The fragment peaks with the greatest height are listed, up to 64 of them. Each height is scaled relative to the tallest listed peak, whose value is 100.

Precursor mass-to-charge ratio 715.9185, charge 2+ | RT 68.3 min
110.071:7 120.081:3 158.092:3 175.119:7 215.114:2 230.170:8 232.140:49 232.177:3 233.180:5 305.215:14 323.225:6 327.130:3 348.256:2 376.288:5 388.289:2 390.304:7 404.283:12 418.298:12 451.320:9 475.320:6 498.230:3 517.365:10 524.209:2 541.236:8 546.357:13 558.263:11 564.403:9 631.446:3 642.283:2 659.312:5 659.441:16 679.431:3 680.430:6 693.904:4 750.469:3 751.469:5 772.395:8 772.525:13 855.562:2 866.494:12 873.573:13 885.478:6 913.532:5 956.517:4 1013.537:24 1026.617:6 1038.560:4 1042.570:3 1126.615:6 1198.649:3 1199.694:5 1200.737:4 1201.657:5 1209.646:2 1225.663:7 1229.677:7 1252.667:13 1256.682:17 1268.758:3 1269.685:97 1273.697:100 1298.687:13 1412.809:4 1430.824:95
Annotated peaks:
- y1-NH3, 158.09
- y1, 175.12
- y2-NH3, 215.11
- y2, 232.14
- whole tag, 305.22
- int PND, 327.13
- a1, 390.30
- b1, 418.30
- b2, 475.32
- y5-NH3, 541.24
- b3, 546.36
- y5, 558.26
- a4, 631.45
- y6-NH3, 642.28
- y6, 659.31
- b4, 659.44
- y7, 772.40
- b5, 772.53
- b6-H2O, 855.56
- b6, 873.57
- y8, 885.48
- y9, 956.52
- y10, 1013.54
- b9, 1199.69
- precursor, 1430.82
First choice: (tmtpro)-LGAILTPNDGR (near certain)
PTMs: a TMTpro tag on the N-terminus
Formula: C56[13C]7H108N16[15N]2O19
Species: Rattus norvegicus
Observed mass: 1429.822 Da
Stretches of unproven order: P7-D9

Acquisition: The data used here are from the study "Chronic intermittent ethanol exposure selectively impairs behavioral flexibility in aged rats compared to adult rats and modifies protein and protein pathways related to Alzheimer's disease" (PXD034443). The sample was sourced from Rattus norvegicus. Experimental condition: material: hippocampus; time: aged (70 weeks old at start); tmt mix: ethanol gavage and water gavage rats; fraction: 12. Proteolysis was carried out with trypsin. For these measurements the instrument was Q Exactive HF.